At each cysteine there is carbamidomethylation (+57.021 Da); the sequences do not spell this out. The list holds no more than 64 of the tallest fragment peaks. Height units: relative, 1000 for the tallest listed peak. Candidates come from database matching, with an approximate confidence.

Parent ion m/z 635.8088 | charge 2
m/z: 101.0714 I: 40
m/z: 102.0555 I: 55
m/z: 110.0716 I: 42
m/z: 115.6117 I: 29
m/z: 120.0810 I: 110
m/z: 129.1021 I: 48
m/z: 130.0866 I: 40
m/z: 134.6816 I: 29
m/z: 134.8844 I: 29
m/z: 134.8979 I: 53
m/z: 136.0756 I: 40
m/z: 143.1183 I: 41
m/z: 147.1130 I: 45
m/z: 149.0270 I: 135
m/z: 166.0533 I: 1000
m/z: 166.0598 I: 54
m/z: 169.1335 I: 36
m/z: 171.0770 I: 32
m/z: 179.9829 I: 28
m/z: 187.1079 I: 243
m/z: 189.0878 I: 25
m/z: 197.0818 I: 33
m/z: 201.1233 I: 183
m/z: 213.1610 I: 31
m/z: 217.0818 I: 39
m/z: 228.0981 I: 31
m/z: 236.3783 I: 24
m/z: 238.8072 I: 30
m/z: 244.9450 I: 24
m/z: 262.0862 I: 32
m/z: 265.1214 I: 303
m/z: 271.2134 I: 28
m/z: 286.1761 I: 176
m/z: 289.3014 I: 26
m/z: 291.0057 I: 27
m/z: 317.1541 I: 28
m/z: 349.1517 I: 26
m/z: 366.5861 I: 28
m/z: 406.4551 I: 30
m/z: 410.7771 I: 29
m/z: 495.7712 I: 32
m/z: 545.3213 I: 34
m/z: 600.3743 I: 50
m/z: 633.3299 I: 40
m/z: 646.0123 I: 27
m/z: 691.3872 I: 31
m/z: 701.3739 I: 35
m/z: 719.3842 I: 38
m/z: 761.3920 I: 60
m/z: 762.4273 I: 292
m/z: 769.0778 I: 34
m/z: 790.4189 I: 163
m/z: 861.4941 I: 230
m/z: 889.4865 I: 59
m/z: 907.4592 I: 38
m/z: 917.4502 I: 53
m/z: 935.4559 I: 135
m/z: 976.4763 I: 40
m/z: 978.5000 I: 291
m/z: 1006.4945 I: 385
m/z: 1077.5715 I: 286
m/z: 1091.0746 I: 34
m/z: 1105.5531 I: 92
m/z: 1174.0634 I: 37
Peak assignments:
y1	166.0533
y2	265.1214
b2	217.0818
b5	633.3299
b6	761.3920
b8	935.4559
b9	1006.4945
b10	1105.5531
y1-CH4SO	102.0555
y2-CH4SO	201.1233
b8-H2O	917.4502
a2	189.0878
a8	907.4592
a9	978.5000
a10	1077.5715
LRFQ internal	545.3213
Imm-Q	101.0714
Imm-F	120.0810
Peptide: TDLRFQSSAVM[Oxidation], probability 0.99
Mods: oxidation on M11
Calculated monoisotopic mass: 1269.6023 Da
Mass error: +0.6 ppm
Observed mass: 1269.603 Da
Specificity: one end was not made by the enzyme
Stretches of unproven order: T1-D2, L3-F5

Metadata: Origin (species): Mus musculus. Digestion: trypsin. MS/MS fragmentation: HCD.